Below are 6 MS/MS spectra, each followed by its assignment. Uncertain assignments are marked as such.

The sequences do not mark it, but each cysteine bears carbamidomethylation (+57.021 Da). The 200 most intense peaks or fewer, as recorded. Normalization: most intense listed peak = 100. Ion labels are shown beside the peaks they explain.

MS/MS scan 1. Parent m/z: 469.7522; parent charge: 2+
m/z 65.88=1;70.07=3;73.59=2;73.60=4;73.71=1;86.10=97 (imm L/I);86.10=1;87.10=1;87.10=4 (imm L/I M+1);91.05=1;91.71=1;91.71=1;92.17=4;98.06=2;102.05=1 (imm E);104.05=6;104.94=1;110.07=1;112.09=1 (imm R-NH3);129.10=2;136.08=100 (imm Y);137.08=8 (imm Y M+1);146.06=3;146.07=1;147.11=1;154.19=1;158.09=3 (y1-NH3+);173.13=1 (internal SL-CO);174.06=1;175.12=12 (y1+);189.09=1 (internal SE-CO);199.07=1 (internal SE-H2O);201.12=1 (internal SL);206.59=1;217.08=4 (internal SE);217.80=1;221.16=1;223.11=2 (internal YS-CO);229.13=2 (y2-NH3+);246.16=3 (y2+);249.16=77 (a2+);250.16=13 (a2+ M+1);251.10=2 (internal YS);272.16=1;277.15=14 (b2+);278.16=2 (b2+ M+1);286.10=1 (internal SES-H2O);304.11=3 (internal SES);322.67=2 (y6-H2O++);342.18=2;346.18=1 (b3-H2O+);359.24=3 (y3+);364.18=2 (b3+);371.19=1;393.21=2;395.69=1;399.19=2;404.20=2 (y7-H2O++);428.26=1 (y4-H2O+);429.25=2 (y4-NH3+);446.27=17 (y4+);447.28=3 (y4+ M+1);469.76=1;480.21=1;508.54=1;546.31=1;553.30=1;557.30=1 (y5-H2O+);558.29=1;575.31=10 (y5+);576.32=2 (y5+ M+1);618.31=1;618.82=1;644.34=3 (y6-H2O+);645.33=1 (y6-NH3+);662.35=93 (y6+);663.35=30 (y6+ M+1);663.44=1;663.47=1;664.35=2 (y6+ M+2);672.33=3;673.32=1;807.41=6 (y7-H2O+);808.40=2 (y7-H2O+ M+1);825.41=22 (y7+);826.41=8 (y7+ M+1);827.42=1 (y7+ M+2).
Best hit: LYSESLAR (secure)

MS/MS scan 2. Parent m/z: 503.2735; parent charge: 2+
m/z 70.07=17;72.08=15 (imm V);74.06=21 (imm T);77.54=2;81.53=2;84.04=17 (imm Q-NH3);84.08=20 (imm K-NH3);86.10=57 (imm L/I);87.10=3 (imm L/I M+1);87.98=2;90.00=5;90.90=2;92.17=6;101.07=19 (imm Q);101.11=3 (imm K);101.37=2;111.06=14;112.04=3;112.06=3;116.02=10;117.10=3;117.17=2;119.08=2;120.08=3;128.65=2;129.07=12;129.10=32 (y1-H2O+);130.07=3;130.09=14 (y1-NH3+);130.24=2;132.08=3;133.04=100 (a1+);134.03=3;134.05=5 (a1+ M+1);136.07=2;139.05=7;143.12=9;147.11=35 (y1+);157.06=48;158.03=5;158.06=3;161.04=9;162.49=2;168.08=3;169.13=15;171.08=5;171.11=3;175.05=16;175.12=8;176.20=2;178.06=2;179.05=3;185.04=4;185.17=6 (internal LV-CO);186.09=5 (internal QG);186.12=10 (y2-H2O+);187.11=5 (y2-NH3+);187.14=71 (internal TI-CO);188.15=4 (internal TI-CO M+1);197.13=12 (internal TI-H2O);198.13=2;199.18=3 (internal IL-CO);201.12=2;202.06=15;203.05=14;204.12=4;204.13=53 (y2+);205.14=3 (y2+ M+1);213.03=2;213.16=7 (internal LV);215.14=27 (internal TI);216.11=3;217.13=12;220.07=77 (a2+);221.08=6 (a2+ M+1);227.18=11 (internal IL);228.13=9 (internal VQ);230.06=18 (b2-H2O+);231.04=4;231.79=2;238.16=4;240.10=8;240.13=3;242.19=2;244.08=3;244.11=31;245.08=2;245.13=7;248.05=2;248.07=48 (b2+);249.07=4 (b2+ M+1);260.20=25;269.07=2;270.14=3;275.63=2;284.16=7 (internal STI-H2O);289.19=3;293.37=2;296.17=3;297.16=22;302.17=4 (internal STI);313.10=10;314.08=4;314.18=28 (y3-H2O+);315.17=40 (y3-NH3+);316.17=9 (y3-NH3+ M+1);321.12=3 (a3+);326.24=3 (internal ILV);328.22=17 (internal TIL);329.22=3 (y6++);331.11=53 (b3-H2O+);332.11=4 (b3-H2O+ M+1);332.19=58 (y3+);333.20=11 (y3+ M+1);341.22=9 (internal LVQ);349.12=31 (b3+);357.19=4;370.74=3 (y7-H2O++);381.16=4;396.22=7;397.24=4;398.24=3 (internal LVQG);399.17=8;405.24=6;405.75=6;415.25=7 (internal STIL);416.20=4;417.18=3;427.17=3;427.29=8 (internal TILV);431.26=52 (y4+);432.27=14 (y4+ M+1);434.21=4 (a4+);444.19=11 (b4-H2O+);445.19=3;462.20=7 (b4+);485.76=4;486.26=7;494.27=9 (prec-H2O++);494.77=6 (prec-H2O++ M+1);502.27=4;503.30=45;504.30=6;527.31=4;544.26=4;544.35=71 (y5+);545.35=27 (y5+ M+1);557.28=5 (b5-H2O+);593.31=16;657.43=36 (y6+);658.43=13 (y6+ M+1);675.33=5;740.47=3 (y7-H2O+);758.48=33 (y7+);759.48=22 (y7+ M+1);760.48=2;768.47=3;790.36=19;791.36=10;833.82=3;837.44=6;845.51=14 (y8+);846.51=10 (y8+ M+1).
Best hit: CSTILVQGK (secure)

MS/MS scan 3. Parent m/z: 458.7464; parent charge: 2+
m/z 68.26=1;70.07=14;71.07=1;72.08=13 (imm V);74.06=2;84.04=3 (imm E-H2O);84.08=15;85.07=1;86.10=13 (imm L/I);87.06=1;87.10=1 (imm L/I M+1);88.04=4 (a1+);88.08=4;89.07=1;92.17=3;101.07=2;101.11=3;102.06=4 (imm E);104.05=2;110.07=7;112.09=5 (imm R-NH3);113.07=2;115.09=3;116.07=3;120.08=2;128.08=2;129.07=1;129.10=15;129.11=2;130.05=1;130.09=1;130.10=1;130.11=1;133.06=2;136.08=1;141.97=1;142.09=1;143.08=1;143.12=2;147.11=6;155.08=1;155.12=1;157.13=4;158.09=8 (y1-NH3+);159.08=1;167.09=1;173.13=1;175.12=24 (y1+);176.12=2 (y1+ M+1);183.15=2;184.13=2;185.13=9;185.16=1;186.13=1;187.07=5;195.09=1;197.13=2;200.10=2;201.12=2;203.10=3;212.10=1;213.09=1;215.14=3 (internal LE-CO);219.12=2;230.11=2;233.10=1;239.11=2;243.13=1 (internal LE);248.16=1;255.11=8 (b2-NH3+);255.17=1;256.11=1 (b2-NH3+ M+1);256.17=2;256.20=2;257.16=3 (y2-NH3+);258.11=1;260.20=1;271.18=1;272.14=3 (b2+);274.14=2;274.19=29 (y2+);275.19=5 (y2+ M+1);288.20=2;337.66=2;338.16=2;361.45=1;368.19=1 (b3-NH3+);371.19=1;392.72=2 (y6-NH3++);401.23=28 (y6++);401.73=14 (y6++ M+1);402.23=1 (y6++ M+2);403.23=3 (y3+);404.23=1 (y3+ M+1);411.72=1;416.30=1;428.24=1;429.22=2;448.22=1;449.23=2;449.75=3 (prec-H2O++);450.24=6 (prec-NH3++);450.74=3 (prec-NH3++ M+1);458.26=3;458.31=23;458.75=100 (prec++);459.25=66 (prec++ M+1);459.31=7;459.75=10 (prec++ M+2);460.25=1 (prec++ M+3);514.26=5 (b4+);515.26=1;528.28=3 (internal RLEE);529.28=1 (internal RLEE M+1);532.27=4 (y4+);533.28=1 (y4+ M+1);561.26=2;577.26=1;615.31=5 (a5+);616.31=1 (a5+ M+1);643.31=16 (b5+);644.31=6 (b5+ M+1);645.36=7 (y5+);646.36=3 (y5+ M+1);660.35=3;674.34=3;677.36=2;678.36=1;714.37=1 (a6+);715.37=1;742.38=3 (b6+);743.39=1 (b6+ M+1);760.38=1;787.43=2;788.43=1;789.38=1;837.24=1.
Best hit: DRLEEVR (secure)

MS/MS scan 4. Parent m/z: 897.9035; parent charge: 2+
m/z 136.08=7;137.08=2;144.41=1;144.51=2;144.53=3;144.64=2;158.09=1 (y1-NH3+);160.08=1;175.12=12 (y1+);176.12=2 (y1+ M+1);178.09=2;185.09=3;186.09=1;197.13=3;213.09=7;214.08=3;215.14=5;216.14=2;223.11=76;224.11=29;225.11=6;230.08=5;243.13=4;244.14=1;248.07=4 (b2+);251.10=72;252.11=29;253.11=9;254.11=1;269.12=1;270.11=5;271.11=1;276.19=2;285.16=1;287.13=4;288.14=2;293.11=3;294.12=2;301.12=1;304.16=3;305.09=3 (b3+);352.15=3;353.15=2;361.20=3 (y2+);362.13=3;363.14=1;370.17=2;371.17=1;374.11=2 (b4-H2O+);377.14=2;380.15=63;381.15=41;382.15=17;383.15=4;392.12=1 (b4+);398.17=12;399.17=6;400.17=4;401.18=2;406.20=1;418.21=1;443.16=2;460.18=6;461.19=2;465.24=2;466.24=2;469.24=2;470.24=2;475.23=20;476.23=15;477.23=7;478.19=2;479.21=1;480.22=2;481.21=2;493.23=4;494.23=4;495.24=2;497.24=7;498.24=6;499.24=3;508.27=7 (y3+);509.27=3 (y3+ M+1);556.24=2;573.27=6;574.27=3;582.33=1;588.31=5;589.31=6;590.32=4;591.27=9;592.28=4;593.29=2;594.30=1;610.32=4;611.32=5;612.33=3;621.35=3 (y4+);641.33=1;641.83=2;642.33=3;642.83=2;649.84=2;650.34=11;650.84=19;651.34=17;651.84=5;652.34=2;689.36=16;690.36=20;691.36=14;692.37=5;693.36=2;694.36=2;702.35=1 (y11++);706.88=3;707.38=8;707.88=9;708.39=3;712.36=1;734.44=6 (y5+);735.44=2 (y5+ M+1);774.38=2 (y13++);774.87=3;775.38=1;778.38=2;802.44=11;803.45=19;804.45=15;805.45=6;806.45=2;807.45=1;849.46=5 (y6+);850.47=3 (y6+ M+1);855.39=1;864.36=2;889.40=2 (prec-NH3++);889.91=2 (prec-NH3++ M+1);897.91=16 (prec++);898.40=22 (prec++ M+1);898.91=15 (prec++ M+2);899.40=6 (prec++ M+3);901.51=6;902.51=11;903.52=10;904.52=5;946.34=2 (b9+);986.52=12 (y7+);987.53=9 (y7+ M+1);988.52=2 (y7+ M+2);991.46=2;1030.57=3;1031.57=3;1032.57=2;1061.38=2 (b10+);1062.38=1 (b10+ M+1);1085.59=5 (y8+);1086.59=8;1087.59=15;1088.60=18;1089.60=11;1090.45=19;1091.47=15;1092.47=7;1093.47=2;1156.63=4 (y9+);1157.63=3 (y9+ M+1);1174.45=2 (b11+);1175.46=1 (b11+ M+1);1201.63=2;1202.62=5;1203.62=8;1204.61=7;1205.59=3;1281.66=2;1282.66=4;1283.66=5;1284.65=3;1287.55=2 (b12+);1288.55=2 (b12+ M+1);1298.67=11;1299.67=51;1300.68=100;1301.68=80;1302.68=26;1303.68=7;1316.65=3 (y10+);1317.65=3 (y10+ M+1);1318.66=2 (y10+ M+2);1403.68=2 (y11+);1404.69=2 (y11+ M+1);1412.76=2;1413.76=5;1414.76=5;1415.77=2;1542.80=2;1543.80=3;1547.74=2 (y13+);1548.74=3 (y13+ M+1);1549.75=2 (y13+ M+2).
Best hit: SCGSSCAVHDLIFWR (probable)

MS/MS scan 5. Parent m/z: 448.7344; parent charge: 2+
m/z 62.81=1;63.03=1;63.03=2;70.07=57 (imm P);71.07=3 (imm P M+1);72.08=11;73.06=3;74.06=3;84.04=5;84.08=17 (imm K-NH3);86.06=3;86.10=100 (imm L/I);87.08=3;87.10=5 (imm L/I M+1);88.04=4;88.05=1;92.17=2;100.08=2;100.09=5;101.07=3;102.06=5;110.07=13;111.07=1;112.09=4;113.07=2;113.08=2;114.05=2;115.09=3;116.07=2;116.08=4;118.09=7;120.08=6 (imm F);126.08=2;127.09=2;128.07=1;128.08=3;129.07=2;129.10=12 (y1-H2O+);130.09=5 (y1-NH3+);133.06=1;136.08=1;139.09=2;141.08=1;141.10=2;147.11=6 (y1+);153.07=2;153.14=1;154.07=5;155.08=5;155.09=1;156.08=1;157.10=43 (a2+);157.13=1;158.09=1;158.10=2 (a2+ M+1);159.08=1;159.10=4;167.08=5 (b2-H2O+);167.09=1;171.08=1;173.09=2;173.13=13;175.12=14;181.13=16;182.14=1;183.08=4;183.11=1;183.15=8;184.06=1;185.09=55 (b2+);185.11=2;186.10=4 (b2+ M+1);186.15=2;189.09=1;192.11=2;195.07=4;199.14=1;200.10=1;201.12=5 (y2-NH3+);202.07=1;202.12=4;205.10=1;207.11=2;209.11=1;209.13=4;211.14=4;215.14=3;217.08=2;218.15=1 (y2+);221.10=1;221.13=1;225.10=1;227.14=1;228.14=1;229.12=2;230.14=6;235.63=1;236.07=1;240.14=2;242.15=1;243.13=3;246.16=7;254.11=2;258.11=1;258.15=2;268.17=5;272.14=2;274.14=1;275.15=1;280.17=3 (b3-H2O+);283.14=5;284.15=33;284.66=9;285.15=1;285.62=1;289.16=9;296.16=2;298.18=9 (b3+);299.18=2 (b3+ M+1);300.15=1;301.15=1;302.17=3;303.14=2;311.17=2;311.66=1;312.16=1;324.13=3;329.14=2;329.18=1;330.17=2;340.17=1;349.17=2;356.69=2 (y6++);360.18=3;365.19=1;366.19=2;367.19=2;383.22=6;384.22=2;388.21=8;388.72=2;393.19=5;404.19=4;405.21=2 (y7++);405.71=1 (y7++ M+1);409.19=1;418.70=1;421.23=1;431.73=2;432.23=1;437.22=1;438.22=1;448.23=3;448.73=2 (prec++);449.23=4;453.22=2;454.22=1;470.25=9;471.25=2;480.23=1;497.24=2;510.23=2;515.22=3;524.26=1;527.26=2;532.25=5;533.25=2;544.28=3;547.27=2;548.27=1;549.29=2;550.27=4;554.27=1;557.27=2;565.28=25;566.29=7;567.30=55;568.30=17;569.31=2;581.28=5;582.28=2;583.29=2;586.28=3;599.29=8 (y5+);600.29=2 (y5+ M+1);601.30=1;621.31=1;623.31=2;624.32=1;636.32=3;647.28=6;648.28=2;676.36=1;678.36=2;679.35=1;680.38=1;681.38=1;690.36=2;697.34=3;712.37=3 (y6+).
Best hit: SPLFSM[Oxidation]AK (favoured)

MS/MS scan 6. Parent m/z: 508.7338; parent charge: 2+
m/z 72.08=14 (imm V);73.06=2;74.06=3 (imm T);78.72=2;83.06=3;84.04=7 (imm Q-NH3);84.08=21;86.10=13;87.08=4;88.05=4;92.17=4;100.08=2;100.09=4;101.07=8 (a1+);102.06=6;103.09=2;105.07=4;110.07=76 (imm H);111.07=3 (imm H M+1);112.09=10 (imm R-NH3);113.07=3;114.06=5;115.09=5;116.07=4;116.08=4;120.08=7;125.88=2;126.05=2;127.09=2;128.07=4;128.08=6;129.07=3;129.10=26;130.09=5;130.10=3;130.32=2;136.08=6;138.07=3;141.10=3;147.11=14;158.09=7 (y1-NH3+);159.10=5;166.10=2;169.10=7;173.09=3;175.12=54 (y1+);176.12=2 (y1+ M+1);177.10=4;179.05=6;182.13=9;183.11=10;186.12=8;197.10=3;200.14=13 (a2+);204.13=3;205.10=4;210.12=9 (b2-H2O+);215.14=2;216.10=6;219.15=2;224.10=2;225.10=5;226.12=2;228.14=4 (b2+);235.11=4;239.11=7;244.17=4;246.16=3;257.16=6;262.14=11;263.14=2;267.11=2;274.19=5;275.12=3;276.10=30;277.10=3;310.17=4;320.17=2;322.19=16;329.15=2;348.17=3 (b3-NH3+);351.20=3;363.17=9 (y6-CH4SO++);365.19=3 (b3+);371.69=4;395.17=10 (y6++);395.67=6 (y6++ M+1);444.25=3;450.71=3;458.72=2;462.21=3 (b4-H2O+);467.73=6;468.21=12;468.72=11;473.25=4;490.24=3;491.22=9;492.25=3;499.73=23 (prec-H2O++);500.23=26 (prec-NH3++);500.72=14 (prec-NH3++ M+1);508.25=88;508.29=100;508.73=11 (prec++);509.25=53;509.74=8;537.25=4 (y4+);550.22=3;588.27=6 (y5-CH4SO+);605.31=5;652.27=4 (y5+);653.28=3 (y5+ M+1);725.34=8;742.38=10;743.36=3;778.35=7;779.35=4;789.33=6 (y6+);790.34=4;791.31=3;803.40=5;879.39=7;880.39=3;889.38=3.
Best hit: QVHDTNM[Oxidation]R (probable)

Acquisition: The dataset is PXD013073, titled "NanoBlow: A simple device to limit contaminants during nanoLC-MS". Sample organism: Mus musculus. The digestion used trypsin. Instrument: Q Exactive, HCD.